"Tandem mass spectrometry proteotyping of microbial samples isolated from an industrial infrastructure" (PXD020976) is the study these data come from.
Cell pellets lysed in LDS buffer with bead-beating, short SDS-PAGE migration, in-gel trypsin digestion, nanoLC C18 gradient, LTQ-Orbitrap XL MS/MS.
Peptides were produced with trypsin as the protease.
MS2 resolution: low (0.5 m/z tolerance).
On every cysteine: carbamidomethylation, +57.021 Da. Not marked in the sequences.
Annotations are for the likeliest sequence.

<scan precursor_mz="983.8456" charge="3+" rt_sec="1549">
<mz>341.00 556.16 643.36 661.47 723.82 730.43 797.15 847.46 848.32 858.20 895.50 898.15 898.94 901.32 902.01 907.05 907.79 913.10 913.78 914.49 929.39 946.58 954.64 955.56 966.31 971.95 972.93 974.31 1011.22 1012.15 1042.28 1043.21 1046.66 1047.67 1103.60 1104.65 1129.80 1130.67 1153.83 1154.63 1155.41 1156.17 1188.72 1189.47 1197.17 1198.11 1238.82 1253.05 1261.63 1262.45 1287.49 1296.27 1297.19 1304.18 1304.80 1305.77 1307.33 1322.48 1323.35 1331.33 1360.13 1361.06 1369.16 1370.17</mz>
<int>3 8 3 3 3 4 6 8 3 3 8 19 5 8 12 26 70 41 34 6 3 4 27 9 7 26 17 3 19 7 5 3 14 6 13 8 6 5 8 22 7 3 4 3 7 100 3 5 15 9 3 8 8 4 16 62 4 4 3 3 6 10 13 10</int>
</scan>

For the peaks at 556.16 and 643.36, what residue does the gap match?
A difference of 87.20 is observed; it matches serine (S), residue mass 87.03.

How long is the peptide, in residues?
26 amino acid residues.

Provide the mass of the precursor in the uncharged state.
2948.515 Da = 3 × (m/z − 1.00728).

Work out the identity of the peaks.
y6 730.43, y9 1103.60, y13^2 797.15, y14^2 847.46, y15^2 898.15, y16^2 954.64, y17^2 1011.22, y21^2 1198.11, y22^2 1261.63, y24^2 1369.16, y24^3 913.10, b5 556.16, b6 643.36, b9 929.39, b18-H2O^2 971.95, y18^2 or b19^2 1046.66, y9 M+1 1104.65

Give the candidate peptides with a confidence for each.
LVQSQSTNAILTTFNEVNMKPVMDLR
Certainty: 99%

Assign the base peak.
Ion: y21^2. m/z: 1198.11. Corresponds to the last 21 residues (STNAILTTFNEVNMKPVMDLR), charge 2+.

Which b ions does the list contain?
b5, b6 and b9.